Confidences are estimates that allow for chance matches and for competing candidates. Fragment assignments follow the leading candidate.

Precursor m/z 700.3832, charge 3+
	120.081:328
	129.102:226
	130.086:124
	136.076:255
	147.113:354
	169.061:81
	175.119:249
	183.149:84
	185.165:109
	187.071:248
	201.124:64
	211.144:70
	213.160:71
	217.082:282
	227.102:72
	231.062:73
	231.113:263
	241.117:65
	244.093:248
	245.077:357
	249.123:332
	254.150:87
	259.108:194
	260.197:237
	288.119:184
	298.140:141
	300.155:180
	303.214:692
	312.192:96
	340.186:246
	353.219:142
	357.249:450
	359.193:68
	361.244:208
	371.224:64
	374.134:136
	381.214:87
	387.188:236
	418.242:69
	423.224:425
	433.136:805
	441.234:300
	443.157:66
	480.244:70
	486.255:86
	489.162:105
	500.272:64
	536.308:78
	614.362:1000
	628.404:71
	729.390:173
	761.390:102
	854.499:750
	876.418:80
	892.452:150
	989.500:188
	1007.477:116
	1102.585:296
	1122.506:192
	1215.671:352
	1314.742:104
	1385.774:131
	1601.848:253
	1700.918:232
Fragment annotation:
* 147.113 = y1
* 761.390 = y7
* 876.418 = y8
* 989.500 = y9
* 1102.585 = y10
* 1215.671 = y11
* 1314.742 = y12
* 1385.774 = y13
* 1601.848 = y15
* 1700.918 = y16
* 187.071 = b2
* 300.155 = b3
* 129.102 = y1-H2O
* 130.086 = y1-NH3
* 169.061 = b2-H2O
* 288.119 = int(TDA)
* 387.188 = int(VTDA)
Hits:
1. EGLVVTDAVIILDREQGGSK	very strong, 99%
Molecular formula: C90H155N25O32 | Calculated mass: 2098.1270 Da | Explained intensity: 25% | Bond coverage: 12 of 19

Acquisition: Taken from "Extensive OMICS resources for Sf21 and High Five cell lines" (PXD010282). Organisms in this study: Spodoptera frugiperda and Trichoplusia ni. Sample details: strain: Sf21; material: cells; extract: tryptic peptides, high pH reversed-phase prefractionated; method: MaxQuant Andromeda peak list, HCD FTMS. Peptides were generated by digestion with trypsin. Peaks come from MaxQuant's processed lists, in which most multiply charged fragments are given as 1+.